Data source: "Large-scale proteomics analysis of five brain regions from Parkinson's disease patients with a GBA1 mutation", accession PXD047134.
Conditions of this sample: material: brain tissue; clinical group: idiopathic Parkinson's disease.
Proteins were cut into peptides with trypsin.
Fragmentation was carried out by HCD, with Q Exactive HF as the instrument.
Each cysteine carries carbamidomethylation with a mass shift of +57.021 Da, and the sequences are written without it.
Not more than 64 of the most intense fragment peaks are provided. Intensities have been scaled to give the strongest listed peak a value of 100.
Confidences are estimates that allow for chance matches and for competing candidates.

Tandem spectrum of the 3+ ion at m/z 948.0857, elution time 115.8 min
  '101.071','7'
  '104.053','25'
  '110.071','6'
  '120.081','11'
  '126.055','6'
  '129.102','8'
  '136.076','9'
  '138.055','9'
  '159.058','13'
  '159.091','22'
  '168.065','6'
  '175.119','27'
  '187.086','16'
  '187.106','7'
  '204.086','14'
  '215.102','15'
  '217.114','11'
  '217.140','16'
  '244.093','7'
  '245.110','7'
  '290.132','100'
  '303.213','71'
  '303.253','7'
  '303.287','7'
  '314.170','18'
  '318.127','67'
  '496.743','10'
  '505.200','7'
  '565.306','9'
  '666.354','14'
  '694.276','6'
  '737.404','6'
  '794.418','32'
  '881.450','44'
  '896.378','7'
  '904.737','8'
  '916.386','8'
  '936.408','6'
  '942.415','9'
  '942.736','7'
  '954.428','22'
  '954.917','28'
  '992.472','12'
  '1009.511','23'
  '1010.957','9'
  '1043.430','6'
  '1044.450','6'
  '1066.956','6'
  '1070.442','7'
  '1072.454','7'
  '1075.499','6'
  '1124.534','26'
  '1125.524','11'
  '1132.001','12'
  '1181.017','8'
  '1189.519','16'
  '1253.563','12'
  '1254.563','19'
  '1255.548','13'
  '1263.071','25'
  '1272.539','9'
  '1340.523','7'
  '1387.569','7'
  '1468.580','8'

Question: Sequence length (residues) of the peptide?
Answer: Residue count: 24.

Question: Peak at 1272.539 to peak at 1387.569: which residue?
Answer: Observed 115.030, residue mass 115.027, matched to aspartate (D).

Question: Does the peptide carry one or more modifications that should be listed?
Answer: No, none to report.

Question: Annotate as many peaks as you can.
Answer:
mz,ion
175.119,y1
303.213,y2
565.306,y4
666.354,y5
737.404,y6
794.418,y7
881.450,y8
1009.511,y9
1124.534,y10
1253.563,y11
954.428,y17++
1010.957,y18++
1132.001,y20++
1189.519,y21++
1263.071,y22++
318.127,b2
694.276,b5
1072.454,b8
1272.539,b10
1387.569,b11
992.472,y9-NH3
496.743,y9-NH3++
1181.017,y21-NH3++
1254.563,y22-NH3++
290.132,a2
942.415,prec-NH3+++
244.093,int DQ
505.200,int FDNQ
101.071,imm. Q
104.053,imm. M
110.071,imm. H
120.081,imm. F
159.091,imm. W

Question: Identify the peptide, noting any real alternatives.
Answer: MWFDNQIHEADTTEDQSGATFDKR
ID confidence: near certain
Other possibilities: nothing close

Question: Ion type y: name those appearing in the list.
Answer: y1, y2, y4, y5, y6, y7, y8, y9, y10, y11, y17, y18, y20, y21 and y22.

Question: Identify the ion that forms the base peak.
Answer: Ion a2 is the peak at m/z 290.132: the first 2 residues (MW), charge 1+, minus CO.